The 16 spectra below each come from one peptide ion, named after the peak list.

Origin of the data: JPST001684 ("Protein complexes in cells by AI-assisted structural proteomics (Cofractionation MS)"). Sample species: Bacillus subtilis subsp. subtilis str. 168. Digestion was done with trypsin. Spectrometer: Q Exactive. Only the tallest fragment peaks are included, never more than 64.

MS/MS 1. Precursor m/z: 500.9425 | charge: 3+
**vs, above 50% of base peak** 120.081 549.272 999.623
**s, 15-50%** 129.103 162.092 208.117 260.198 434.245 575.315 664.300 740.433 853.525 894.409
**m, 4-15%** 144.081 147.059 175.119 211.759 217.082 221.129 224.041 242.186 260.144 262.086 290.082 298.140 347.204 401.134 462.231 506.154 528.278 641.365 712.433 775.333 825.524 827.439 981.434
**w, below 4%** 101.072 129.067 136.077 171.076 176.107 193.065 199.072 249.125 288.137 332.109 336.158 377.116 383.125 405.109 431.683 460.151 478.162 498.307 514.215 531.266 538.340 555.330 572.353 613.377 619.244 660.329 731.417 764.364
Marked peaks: y(5) at 575.32; y(4) at 462.23; y(3) at 347.20; y(1) at 175.12; b(8) at 827.44; b(5) at 555.33; immonium Q at 101.07; b(4) at 498.31
Call: ERVIGQSGVLDTAR
Confidence: 0.90

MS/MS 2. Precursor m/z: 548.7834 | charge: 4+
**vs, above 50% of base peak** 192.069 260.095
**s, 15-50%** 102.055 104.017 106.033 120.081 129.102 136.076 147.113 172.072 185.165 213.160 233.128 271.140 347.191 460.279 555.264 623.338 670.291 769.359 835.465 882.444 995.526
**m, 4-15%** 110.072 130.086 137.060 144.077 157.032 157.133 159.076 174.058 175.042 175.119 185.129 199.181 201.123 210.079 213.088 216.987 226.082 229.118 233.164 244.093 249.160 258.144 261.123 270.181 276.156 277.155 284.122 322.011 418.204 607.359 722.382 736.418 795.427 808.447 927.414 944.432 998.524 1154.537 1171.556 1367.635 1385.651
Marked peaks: immonium Y at 136.08; y(5) at 623.34; y(3) at 347.19; y(1) at 147.11; immonium E at 102.06; y(1)-18 at 129.10; y(4) at 460.28; immonium H at 110.07; b(13)-18 at 1367.64; y(1)-17 at 130.09; b(11) at 1171.56; y(6) at 736.42; y(2)-18 at 258.14; b(13) at 1385.65; b(11)-17 at 1154.54; b(8)-17 at 927.41; y(2) at 276.16; b(2)-17 at 226.08; b(8) at 944.43
Call: QNQHGHLEIGGVDALYLAEK
Confidence: 0.90

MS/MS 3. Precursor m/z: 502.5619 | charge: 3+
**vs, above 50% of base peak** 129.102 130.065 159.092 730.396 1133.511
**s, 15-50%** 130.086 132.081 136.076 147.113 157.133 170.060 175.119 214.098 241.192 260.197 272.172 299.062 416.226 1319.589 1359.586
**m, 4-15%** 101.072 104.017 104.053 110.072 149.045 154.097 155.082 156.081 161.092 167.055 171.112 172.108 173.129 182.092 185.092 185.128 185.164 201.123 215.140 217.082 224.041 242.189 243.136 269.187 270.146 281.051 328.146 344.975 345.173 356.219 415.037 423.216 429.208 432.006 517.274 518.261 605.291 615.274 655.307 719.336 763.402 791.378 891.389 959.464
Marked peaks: immonium W at 159.09; y(10) at 1133.51; y(7) at 730.40; y(11) at 1319.59; y(1) at 175.12; y(4) at 416.23; y(9) at 959.46; a(2) at 345.17; y(5) at 517.27; y(8)^2 at 423.22
Call: WWC[+71.0371]NDGRTPGSR
Confidence: 0.90

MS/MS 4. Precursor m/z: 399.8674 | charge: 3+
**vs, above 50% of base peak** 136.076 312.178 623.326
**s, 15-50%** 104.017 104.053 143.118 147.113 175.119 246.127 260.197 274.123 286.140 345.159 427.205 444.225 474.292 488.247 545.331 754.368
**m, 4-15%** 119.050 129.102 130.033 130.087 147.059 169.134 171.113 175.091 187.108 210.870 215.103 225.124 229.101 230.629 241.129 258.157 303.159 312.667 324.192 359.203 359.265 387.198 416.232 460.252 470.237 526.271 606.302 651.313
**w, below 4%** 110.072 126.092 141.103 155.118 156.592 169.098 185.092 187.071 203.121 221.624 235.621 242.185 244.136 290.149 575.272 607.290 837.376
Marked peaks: y(2) at 312.18; y(5) at 623.33; b(3) at 345.16; a(2) at 246.13; immonium M at 104.05; y(1) at 175.12; y(6) at 754.37; b(4) at 444.23; int. VA-28 at 143.12; b(2) at 274.12; y(3) at 427.21; int. VA at 171.11; a(1) at 147.06; int. VD at 215.10; y(4) at 526.27; int. VD-28 at 187.11; y(5)-17 at 606.30; y(5)-18^2 at 303.16; int. MP at 229.10; a(4) at 416.23; immonium H at 110.07; y(2)^2 at 156.59; b(5) at 575.27
Call: C[+71.0371]VAVMPVDHR
Confidence: 0.90

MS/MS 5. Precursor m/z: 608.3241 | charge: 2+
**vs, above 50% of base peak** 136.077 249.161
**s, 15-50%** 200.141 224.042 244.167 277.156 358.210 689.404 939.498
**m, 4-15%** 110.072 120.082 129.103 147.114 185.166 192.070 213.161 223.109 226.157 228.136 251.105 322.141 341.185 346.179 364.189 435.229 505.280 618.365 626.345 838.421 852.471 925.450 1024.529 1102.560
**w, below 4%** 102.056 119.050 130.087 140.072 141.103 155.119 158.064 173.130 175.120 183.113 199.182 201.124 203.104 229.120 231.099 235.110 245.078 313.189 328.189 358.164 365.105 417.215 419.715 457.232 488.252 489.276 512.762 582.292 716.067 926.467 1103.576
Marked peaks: immonium Y at 136.08; a(2) at 249.16; y(8) at 939.50; y(2) at 244.17; y(6) at 689.40; b(2) at 277.16; y(3) at 358.21; int. SYA at 322.14; int. YS-28 at 223.11; y(4) at 505.28; y(5) at 618.37; int. YS at 251.11; immonium F at 120.08; y(1) at 147.11; y(1)-18 at 129.10; y(7) at 852.47; y(3)-17 at 341.19; b(3) at 364.19; int. SYAL at 435.23; y(9) at 1102.56; b(3)-18 at 346.18; y(2)-18 at 226.16; y(4)-17 at 488.25; int. YA at 235.11; y(1)-17 at 130.09
Call: LYSYALFNPK
Confidence: 0.99

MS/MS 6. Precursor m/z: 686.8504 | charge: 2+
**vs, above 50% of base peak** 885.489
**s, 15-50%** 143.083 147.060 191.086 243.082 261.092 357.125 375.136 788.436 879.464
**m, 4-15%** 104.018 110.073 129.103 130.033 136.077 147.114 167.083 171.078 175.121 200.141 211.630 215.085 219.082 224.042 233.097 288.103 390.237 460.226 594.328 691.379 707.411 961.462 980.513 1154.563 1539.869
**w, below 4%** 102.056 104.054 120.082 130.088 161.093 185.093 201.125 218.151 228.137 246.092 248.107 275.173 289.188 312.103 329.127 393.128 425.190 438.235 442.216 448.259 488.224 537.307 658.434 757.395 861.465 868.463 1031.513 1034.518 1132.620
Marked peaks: y(8) at 885.49; b(3) at 375.14; b(3)-18 at 357.13; b(2) at 261.09; y(7) at 788.44; b(2)-18 at 243.08; y(1)-18 at 129.10; int. NI-28 at 200.14; a(2) at 233.10; immonium Y at 136.08; y(1) at 147.11; y(6) at 691.38; a(4) at 460.23; y(1)-17 at 130.09; int. MN at 246.09; b(4) at 488.22; y(8)-17 at 868.46; immonium M at 104.05; a(1) at 102.06; int. PPGPV at 448.26; y(3) at 438.24; int. NI at 228.14; y(2) at 275.17; y(4) at 537.31
Call: EMNIPPGPVYQK
Confidence: 0.98

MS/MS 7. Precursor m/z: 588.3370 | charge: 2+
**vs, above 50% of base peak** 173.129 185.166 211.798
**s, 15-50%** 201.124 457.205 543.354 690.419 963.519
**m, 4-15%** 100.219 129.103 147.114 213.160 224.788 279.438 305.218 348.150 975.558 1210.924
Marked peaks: a(2) at 173.13; int. VL-28 at 185.17; b(2) at 201.12; y(5) at 543.35; y(6) at 690.42; y(1)-18 at 129.10; int. VL at 213.16; y(1) at 147.11; y(9) at 975.56
Call: SLDGLFPSVLK
Confidence: 0.90

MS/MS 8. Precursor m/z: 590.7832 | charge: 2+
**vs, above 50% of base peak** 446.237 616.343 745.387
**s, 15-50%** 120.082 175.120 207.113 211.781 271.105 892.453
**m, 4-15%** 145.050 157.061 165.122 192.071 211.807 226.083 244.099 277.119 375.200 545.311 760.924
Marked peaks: y(7) at 745.39; y(6) at 616.34; y(4) at 446.24; y(1) at 175.12; b(4)-18 at 271.11; y(8) at 892.45; immonium F at 120.08; y(5) at 545.31; y(3) at 375.20; int. FE at 277.12
Call: GGSSFEAVAAER
Confidence: 0.99

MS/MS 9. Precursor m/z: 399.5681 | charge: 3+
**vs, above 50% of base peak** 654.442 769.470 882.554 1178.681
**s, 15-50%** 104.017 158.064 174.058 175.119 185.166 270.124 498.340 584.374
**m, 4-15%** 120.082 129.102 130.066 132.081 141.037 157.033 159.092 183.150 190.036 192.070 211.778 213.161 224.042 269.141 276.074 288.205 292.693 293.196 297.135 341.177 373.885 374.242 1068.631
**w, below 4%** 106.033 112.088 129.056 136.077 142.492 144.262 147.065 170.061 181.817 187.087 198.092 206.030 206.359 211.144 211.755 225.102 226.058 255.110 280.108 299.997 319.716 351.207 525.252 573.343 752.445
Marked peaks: y(7) at 882.55; y(6) at 769.47; y(5) at 654.44; y(4) at 498.34; y(1) at 175.12; y(8) at 1068.63; b(5)-18^2 at 341.18; immonium W at 159.09; y(2) at 288.21; b(2)-18 at 297.14; int. PL-28 at 183.15; y(6)-17 at 752.45; b(4)-18 at 525.25; immonium R-17 at 112.09; int. PL at 211.14
Call: QWIDRPLIR
Confidence: 0.99

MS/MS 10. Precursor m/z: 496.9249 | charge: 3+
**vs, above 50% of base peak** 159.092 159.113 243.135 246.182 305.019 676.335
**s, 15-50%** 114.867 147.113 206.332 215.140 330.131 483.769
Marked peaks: y(5) at 676.34; b(2) at 243.14; immonium W at 159.09; y(2) at 246.18; y(1) at 147.11; a(2) at 215.14; int. EEA at 330.13
Call: LEEALASVEDWVK
Confidence: 0.90

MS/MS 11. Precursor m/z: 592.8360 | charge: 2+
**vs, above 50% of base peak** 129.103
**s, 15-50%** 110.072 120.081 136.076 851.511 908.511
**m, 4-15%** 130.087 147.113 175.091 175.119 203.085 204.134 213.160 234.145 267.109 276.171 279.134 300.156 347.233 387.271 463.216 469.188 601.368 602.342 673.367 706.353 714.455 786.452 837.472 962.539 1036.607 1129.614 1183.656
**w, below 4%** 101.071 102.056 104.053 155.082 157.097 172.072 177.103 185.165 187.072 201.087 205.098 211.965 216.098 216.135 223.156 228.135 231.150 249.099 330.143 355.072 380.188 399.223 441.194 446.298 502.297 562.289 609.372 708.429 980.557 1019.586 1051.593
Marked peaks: y(1)-18 at 129.10; immonium F at 120.08; y(8) at 908.51; immonium Y at 136.08; y(9) at 1036.61; int. AEV at 300.16; y(2) at 234.15; b(2) at 276.17; y(7) at 837.47; y(1) at 147.11; y(3) at 347.23; int. AEVY at 463.22; y(1)-17 at 130.09; immonium E at 102.06; y(4) at 446.30; y(2)-18 at 216.14; y(6) at 708.43; y(9)-17 at 1019.59
Call: FKAEVYVLSK at M+1
Confidence: 0.90

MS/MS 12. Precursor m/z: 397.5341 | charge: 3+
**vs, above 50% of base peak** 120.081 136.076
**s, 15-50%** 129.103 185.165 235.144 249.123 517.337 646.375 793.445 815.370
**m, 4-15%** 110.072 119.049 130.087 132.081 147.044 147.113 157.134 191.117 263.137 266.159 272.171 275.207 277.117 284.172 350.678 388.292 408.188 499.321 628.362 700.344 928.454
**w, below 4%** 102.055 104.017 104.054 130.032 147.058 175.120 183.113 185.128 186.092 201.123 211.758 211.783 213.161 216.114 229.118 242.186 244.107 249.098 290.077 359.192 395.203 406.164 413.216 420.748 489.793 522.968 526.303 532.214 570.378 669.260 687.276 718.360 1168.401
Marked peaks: immonium Y at 136.08; y(1)-18 at 129.10; a(2) at 235.14; y(6) at 815.37; y(1) at 147.11; y(2) at 284.17; immonium H at 110.07; y(1)-17 at 130.09; y(5) at 700.34; y(7) at 928.45; b(2) at 263.14; y(6)^2 at 408.19; y(2)-18 at 266.16; y(5)^2 at 350.68; y(4) at 526.30; y(3) at 413.22; y(3)-18 at 395.20; immonium E at 102.06
Call: YVIDC[+71.0371]LEHK
Confidence: 0.90

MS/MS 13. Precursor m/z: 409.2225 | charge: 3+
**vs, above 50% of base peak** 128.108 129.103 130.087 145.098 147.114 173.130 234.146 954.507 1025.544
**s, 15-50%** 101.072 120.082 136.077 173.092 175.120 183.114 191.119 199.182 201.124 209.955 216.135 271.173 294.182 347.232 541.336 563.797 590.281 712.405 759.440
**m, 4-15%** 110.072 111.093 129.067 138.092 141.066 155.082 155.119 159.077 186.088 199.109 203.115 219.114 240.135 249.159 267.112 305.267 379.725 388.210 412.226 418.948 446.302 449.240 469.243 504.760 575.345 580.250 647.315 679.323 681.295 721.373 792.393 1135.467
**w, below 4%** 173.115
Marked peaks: y(1)-18 at 129.10; y(1) at 147.11; y(9) at 954.51; y(10) at 1025.54; y(2) at 234.15; a(2) at 173.13; int. TA-28 at 145.10; y(1)-17 at 130.09; b(2) at 201.12; int. TA at 173.09; y(11)^2 at 563.80; b(2)-18 at 183.11; y(2)-18 at 216.14; y(3) at 347.23; y(6) at 712.41; immonium Q at 101.07; immonium H at 110.07; y(5) at 575.35; int. HE at 267.11; int. TA-18 at 155.08; y(4) at 446.30; int. GQ at 186.09; y(10)-17^2 at 504.76; y(7)-17^2 at 412.23; y(8)^2 at 449.24; int. AG at 129.07; y(9)-17^2 at 469.24
Call: VTAGGQHEVLSK
Confidence: 0.99

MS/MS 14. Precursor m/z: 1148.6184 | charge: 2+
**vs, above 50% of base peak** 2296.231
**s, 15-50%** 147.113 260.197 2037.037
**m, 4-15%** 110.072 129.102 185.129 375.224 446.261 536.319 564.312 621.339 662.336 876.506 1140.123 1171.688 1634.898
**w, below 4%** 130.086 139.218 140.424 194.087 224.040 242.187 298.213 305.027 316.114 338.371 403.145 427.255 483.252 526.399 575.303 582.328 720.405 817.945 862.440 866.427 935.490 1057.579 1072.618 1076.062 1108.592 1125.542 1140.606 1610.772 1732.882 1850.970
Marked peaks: precursor at 2296.23; b(20) at 2037.04; y(2) at 260.20; y(1) at 147.11; y(4) at 446.26; y(1)-18 at 129.10; y(3) at 375.22; b(11) at 1171.69; b(5) at 564.31; b(2) at 185.13; b(8) at 876.51; y(6) at 662.34; immonium H at 110.07; b(6) at 621.34; b(16) at 1634.90; a(5) at 536.32; y(1)-17 at 130.09; y(5) at 575.30; y(11) at 1125.54; y(18)^2 at 935.49; b(18) at 1850.97; y(2)-18 at 242.19; b(3) at 298.21; b(10) at 1072.62; b(16)^2 at 817.95; b(7) at 720.41; y(8) at 866.43; b(4) at 427.26; int. SEAD at 403.15; int. EAD at 316.11
Call: IALEHGVRPVVGTTGFSEADLK
Confidence: 0.99

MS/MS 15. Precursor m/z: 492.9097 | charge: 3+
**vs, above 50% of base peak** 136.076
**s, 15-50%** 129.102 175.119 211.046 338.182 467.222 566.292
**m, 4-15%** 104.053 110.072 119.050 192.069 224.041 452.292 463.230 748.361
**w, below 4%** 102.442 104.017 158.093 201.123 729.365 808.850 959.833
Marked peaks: immonium Y at 136.08; y(4) at 566.29; y(2) at 338.18; y(3) at 467.22; y(1) at 175.12; b(8) at 748.36; y(1)-17 at 158.09
Call: DGLKGGGYYVEYR
Confidence: 0.90

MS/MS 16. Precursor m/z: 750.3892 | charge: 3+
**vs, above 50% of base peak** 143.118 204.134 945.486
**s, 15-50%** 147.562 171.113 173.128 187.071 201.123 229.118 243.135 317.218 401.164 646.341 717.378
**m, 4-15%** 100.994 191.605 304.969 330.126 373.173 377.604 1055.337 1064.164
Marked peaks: a(2) at 143.12; y(9) at 945.49; y(2) at 204.13; int. LD at 229.12; y(7) at 717.38; int. LS-28 at 173.13; b(2) at 171.11; int. LS at 201.12; y(3) at 317.22; int. AD at 187.07; y(6) at 646.34; int. EI at 243.14; int. ADVD at 401.16; b(4) at 373.17
Call: GLDSGTAFEILSIDIADVDIGK
Confidence: 0.90